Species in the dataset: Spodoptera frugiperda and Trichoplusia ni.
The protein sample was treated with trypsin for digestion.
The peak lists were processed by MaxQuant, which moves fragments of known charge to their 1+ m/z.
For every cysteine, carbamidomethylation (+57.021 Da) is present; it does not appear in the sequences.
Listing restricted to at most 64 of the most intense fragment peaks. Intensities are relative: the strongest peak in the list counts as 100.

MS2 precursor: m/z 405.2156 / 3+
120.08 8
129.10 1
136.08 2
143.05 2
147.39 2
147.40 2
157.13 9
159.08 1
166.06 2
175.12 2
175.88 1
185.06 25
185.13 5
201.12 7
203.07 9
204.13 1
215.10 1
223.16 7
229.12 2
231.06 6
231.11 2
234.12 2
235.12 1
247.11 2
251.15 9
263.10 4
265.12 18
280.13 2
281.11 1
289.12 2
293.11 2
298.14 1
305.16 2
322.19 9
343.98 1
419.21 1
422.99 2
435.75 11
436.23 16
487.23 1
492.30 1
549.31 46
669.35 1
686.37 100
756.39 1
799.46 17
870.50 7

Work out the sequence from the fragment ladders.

From precursor m/z 405.2156 and charge 3+, the neutral mass comes to 1212.625 Da.

The y ladder begins at 19.018 (water plus a proton) and is read from the C-terminus:
y1 175.12: +156.10 = R
y2 322.19: +147.07 = F
y3 436.23: +114.04 = N
y4 549.31: +113.08 = L/I
y5 686.37: +137.06 = H
y6 799.46: +113.09 = L/I
y7 870.50: +71.04 = A
Taking the last y ion from MH+ leaves 343.13 = a stretch of undetermined residues

Partial sequence: [343.13 Da]ALHLNFR. I and L are not distinguished.

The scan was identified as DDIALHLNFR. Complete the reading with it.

DDI weighs 343.138, for the gap of 343.13.
Whole peptide: calculated 1212.625 Da, measured 1212.625.

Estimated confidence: confident
Peaks accounted for: 175.12 (y1), 322.19 (y2), 436.23 (y3), 549.31 (y4), 686.37 (y5), 799.46 (y6), 870.50 (y7), 435.75 (y7^2), 492.30 (y8^2), 231.06 (b2), 305.16 (y2-NH3), 419.21 (y3-NH3), 669.35 (y5-NH3), 203.07 (a2), 157.13 (IA-CO internal), 185.13 (IA internal), 201.12 (DI-CO internal), 223.16 (LH-CO internal), 229.12 (DI internal), 251.15 (LH internal), 120.08 (immonium F)